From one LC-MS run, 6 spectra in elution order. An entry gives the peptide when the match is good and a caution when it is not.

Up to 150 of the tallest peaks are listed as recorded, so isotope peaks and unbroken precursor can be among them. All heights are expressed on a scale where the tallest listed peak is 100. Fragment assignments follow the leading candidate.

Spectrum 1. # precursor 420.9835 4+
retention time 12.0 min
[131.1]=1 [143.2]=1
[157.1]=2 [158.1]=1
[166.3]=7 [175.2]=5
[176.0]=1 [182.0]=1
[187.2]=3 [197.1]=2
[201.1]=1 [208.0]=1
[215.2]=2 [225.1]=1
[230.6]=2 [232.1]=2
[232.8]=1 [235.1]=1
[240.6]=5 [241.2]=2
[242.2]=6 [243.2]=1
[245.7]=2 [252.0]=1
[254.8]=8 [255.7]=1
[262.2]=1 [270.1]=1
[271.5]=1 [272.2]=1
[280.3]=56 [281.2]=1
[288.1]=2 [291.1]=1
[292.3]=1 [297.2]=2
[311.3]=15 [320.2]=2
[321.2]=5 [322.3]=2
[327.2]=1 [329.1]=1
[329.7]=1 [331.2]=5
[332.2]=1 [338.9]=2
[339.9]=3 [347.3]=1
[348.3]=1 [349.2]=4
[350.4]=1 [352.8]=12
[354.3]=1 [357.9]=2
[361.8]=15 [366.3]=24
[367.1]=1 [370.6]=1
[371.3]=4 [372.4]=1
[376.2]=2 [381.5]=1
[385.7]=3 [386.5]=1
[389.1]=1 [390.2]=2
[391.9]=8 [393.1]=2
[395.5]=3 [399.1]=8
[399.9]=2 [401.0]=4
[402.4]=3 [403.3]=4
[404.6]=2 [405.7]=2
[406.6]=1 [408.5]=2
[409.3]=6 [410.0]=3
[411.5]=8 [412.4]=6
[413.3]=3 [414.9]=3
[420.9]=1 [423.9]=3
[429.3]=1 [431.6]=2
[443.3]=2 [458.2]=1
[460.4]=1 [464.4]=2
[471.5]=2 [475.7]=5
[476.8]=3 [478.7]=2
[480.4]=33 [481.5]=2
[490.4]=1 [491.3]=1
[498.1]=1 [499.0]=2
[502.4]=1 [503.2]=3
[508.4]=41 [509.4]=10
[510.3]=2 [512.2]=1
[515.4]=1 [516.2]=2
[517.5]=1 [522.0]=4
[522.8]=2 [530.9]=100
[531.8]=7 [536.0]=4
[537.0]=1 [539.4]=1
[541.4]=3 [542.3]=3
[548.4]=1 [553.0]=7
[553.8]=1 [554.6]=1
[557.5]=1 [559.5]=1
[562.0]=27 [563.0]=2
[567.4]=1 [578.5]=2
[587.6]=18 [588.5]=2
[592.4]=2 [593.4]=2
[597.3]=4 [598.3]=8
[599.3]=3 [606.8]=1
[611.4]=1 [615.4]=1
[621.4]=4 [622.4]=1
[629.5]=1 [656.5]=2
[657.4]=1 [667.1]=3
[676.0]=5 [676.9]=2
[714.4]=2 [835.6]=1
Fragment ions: y1 175.2 | a2 242.2 | y4++ 280.3 | b5++ 311.3 | y2 331.2 | b6-H2O++ 352.8 | b6++ 361.8 | y6++ 366.3 | b3 371.3 | b3 isotope 372.4 | y10+++ 391.9 | y8++ 480.4 | b4 508.4 | b4 isotope 509.4 | y9++ 530.9 | b10++ 562.0 | y10++ 587.6 | b5 621.4 | b5 isotope 622.4
Top hit: RLTHITLN[Deamidated]GDVERR [98%]

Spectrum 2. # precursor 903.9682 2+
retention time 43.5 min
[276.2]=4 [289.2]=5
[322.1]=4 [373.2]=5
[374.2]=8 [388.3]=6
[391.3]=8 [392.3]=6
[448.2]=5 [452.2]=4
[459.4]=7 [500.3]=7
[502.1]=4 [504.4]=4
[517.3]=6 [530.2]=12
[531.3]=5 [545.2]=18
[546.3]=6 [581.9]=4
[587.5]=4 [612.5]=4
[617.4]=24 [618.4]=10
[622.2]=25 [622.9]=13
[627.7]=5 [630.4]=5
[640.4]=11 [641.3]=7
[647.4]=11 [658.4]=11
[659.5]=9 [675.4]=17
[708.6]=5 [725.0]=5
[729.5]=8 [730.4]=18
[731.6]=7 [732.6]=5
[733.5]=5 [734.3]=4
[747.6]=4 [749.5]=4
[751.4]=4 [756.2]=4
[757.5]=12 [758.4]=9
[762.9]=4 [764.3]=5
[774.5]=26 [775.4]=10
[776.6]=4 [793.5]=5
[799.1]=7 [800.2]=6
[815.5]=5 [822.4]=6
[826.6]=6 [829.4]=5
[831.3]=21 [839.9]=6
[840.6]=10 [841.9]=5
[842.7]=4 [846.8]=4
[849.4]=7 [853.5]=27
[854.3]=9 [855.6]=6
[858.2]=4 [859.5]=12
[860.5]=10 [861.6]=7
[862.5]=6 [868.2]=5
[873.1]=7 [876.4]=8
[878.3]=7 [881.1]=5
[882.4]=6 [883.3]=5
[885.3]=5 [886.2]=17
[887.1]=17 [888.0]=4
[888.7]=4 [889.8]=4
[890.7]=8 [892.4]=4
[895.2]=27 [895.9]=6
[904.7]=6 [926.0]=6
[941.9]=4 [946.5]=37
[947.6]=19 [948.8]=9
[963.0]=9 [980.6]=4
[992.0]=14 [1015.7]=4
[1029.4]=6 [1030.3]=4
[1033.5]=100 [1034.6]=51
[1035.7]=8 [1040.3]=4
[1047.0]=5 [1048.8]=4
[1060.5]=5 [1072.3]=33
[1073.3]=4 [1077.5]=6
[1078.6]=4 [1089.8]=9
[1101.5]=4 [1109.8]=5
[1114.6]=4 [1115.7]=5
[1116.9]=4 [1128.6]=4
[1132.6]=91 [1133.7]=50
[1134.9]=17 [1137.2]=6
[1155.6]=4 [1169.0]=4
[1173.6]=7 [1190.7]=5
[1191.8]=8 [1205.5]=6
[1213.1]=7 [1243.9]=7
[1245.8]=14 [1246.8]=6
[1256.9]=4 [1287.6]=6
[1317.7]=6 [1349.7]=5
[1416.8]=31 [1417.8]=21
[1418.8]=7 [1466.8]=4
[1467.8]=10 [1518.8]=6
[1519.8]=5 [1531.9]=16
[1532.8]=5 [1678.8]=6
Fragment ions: b2 276.2 | y2 289.2 | b3-H2O 373.2 | b3-NH3 374.2 | y3 388.3 | b3 391.3 | b4 448.2 | y4 459.4 | y5 530.2 | y5 isotope 531.3 | b5-NH3 545.2 | b5-NH3 isotope 546.3 | y6 617.4 | y6 isotope 618.4 | a6 647.4 | b6-NH3 658.4 | b6 675.4 | y7 730.4 | y7 isotope 731.6 | b7-NH3 757.5 | b7 774.5 | b7 isotope 775.4 | y8 859.5 | p-H2O++ 895.2 | y9 946.5 | y9 isotope 947.6 | y10 1033.5 | y10 isotope 1034.6 | b10-NH3 1060.5 | y11-H2O 1114.6 | y11-NH3 1115.7 | y11 1132.6 | y11 isotope 1133.7 | b11-NH3 1173.6 | b11 1190.7 | y12 1245.8 | y12 isotope 1246.8 | y14 1416.8 | y14 isotope 1417.8 | b15 1518.8 | b15 isotope 1519.8 | y15 1531.9 | y15 isotope 1532.8
Top hit: KFN[Deamidated]GNIVSSELSAAVNR [95%]

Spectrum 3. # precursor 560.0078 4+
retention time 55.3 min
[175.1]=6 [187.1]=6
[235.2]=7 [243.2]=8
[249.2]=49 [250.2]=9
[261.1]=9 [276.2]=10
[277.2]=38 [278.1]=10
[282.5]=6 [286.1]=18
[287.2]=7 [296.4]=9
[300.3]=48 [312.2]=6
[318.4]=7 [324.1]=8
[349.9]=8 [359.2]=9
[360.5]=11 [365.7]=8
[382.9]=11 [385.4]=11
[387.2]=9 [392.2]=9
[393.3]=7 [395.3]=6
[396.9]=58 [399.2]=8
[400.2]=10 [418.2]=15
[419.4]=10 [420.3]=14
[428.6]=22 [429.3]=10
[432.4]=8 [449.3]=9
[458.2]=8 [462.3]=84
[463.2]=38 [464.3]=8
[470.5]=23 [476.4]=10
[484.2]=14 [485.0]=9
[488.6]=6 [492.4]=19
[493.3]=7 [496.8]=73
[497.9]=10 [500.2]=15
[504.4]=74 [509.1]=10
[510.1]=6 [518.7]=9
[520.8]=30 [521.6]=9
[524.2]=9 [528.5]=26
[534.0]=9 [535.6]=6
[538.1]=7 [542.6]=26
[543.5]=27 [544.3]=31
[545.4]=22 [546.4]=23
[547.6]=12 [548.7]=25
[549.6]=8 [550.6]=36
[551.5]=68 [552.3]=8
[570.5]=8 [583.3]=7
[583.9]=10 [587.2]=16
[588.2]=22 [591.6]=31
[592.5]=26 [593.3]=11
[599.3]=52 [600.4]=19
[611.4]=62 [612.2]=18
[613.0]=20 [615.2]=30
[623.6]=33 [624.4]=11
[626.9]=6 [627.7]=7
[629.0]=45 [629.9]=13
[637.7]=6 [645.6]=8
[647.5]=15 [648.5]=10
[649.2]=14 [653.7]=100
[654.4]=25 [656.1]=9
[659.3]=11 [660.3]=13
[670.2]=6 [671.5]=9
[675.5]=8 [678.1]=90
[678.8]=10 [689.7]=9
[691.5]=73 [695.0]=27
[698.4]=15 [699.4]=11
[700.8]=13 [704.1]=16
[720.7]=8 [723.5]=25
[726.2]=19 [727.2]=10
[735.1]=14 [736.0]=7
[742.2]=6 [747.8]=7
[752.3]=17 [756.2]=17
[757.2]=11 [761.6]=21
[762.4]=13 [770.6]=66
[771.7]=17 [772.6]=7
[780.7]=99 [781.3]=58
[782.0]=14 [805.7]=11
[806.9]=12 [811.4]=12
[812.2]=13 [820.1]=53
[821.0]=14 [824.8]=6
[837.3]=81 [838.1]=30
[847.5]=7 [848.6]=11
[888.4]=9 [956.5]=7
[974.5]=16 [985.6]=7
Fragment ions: none
Top hit: unassigned

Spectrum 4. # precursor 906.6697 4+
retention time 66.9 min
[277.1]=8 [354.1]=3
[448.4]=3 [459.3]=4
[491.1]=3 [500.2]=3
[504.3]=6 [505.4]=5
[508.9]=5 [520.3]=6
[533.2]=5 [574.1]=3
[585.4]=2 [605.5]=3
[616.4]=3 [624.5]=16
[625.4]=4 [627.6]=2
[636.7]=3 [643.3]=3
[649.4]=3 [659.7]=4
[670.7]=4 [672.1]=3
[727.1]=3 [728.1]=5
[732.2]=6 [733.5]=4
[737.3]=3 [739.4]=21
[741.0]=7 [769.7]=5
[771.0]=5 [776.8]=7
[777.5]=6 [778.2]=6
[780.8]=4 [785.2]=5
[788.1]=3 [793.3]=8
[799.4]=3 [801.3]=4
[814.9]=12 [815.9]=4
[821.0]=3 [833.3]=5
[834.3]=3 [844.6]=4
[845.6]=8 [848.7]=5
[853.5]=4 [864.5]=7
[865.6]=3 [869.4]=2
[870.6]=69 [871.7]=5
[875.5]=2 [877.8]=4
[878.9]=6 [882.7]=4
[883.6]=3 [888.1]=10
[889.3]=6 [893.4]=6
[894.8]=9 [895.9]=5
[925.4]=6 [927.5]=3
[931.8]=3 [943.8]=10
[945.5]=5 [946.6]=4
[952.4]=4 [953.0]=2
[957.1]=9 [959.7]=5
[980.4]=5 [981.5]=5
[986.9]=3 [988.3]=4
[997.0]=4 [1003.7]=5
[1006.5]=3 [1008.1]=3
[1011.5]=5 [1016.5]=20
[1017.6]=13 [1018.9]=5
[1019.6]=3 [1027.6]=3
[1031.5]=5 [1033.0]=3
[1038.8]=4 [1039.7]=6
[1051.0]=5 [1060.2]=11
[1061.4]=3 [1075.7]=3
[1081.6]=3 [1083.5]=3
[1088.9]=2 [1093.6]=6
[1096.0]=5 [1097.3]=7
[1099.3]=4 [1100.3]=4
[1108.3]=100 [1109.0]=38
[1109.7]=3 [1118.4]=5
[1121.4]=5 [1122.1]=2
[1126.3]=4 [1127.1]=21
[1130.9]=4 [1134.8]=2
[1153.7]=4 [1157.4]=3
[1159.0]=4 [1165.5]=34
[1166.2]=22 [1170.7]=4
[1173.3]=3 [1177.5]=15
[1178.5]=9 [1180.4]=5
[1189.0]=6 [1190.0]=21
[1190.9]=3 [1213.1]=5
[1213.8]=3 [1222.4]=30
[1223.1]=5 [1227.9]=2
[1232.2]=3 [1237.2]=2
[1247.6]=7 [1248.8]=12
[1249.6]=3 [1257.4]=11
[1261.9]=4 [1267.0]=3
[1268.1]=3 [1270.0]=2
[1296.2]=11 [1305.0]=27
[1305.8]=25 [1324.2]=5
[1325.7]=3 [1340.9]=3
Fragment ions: b4 500.2 | y12++ 624.5 | y8 833.3 | y8 isotope 834.3 | y17++ 894.8 | y9 980.4 | b9 1016.5 | b9 isotope 1017.6 | y10 1093.6 | y21++ 1177.5 | b23-H2O++ or b23-NH3++ 1257.4 | y24++ 1305.0
Top hit: AYHQWSTAAPSAYDYTEVELAPGIFANDAISDK + a sodium ion in place of a proton (+21.982 Da) (site open) [40%]

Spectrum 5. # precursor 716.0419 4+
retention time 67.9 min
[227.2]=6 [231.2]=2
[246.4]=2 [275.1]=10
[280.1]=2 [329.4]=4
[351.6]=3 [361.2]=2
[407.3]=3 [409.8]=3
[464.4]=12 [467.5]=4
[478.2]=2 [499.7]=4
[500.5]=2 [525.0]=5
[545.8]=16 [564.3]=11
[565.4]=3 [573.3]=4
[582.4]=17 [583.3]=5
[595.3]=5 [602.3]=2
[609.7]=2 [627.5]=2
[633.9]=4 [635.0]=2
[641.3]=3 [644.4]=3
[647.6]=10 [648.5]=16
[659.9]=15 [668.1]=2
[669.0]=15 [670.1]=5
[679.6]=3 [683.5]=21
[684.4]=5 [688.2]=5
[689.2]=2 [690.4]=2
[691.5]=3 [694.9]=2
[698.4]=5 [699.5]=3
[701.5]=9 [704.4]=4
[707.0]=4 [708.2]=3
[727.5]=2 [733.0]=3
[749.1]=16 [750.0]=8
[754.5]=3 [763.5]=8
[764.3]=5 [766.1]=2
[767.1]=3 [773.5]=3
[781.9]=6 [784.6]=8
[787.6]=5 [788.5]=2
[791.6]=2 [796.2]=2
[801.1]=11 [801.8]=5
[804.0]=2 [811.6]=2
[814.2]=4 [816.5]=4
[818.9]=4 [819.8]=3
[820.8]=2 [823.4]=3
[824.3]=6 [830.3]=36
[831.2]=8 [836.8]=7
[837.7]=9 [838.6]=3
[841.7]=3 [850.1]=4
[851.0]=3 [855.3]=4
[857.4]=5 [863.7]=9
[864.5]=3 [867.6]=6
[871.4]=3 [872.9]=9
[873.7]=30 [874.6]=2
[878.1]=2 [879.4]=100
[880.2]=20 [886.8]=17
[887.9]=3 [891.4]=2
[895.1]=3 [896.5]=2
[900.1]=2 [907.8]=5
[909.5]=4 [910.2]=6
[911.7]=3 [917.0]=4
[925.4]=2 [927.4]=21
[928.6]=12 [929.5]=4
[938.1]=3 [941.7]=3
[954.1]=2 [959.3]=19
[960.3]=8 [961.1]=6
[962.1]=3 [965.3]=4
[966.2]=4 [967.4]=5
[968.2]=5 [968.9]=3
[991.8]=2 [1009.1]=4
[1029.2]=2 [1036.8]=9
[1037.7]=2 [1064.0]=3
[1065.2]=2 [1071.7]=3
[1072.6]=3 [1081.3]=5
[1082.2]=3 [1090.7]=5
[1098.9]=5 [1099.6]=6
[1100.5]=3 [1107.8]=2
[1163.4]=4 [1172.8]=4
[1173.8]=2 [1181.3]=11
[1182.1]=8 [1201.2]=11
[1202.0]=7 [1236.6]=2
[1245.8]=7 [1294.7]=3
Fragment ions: b2 227.2 | y3 275.1 | y9++ 464.4 | y10++ 545.8 | y6 564.3 | y6 isotope 565.4 | b10++ 582.4 | y12-H2O++ 659.9 | y12++ 669.0 | b12++ 683.5 | y13++ 749.1 | y21+++ 801.1 | y8 830.3 | y8 isotope 831.2 | y23+++ 879.4 | b15++ 886.8 | y9 927.4 | y9 isotope 928.6 | b16-H2O++ or b16-NH3++ 959.3 | b10 1163.4 | y21++ 1201.2
Top hit: LLFSGFDDDDMAC[Carbamidomethyl]FVYPEHSSDAGK with a potassium ion in place of a proton (+37.956 Da) (unlocalised) [90%]

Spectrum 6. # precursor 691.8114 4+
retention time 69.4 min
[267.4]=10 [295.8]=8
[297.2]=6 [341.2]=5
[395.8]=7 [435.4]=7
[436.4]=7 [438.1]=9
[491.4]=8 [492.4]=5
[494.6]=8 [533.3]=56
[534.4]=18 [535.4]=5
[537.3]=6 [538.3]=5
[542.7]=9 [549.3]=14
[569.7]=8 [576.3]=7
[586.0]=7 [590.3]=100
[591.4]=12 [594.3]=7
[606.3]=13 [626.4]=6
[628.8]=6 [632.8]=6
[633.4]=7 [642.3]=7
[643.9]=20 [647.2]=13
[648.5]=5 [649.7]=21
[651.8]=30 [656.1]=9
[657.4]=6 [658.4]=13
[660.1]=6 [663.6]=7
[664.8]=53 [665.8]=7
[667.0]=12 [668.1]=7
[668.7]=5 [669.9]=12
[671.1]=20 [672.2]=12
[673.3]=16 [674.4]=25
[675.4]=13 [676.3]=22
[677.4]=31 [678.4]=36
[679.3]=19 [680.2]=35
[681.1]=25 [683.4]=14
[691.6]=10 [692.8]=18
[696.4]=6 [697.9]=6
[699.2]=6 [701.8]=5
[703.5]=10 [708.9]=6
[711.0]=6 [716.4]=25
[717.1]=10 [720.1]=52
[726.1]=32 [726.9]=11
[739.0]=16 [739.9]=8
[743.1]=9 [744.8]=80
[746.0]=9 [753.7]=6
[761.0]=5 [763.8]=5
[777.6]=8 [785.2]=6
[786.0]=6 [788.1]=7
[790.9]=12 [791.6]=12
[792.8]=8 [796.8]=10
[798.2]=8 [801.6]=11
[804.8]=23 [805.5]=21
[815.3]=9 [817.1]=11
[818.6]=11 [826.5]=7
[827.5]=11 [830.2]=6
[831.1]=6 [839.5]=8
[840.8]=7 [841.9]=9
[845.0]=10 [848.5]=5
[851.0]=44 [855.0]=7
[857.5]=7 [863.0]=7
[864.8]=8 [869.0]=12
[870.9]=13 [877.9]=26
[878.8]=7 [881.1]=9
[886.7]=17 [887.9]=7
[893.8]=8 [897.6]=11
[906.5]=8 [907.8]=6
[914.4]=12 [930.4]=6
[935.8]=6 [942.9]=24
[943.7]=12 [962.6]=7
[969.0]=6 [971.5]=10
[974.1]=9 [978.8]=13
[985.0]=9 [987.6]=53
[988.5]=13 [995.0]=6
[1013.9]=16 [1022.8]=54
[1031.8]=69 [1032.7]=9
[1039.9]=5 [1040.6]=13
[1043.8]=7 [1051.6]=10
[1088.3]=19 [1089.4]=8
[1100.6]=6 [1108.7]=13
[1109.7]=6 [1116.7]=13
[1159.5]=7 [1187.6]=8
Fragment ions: y3 436.4 | y4 533.3 | y4 isotope 534.4 | y5 590.3 | y5 isotope 591.4 | b6-H2O 683.4 | y6 703.5 | y12++ 726.1 | y14++ 863.0 | b16++ 987.6 | b17++ 1031.8 | b9 1040.6 | b19++ 1116.7
Top hit: IMQNTIIEPNC[Carbamidomethyl]FLDSC[Carbamidomethyl]SIGPFNR, carrying a calcium ion in place of two protons (+37.947 Da) at an undetermined site [90%]

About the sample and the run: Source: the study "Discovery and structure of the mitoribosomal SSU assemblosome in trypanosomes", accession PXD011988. The sample under study is from Trypanosoma brucei brucei TREU927. Recorded for this sample: strain: TREU927; material: affinity-purified mitoribosomal small subunit assembly intermediate. The protease used was trypsin. The experiment used LTQ Orbitrap Elite as its mass spectrometer. Fragments were measured at unit resolution, so match them within 0.5 m/z.